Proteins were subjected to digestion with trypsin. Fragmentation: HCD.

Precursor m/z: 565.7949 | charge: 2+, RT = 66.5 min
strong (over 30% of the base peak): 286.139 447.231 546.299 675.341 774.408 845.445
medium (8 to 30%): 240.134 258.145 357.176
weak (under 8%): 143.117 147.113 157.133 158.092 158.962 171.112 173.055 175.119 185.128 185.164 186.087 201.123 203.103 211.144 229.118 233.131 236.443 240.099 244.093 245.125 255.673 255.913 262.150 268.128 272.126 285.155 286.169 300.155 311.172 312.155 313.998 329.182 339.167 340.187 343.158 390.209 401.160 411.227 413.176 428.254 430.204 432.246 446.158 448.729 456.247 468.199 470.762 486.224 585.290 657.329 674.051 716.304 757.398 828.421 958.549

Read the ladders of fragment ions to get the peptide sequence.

Neutral mass 1129.575 Da (precursor m/z 565.7949, 2+).

y series, C-terminal residue first, counted from water plus a proton (19.018):
y1 175.119: +156.101 = R
y2 262.150: +87.031 = S
y3 390.209: +128.059 = Q
y4 447.231: +57.022 = G
y5 546.299: +99.068 = V
y6 675.341: +129.042 = E
y7 774.408: +99.067 = V
y8 845.445: +71.037 = A
Spacing between the final y ion and MH+: 285.14 = a gap that could be E + R, or V + W

b series (read from the N-terminus; start 1.007, a proton):
b2 173.055: +172.048 = a gap that could be D + G
b3 286.139: +113.084 = L/I
b4 357.176: +71.037 = A
b5 456.247: +99.071 = V
b6 585.290: +129.043 = E

These steps get as far as {172.048}LAVEVGQSR, leaving the gaps open. L stands for leucine or isoleucine, which have the same mass.

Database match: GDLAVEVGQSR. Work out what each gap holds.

The gap of 172.048 is GD, calculated 172.048.
Its calculated mass is 1129.573 Da, and the precursor gives 1129.575.

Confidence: 99%
Explained peaks: 175.119 y1 | 262.150 y2 | 390.209 y3 | 447.231 y4 | 546.299 y5 | 675.341 y6 | 774.408 y7 | 845.445 y8 | 173.055 b2 | 286.139 b3 | 357.176 b4 | 456.247 b5 | 585.290 b6 | 158.092 y1-NH3 | 245.125 y2-NH3 | 430.204 y4-NH3 | 657.329 y6-H2O | 828.421 y8-NH3 | 470.762 y9-H2O 2+ | 268.128 b3-H2O | 339.167 b4-H2O | 258.145 a3 | 329.182 a4 | 143.117 internal AV-CO | 157.133 internal LA-CO | 171.112 internal AV | 185.128 internal LA | 186.087 internal GQ | 201.123 internal DL-CO | 229.118 internal DL | 285.155 internal VGQ | 300.155 internal DLA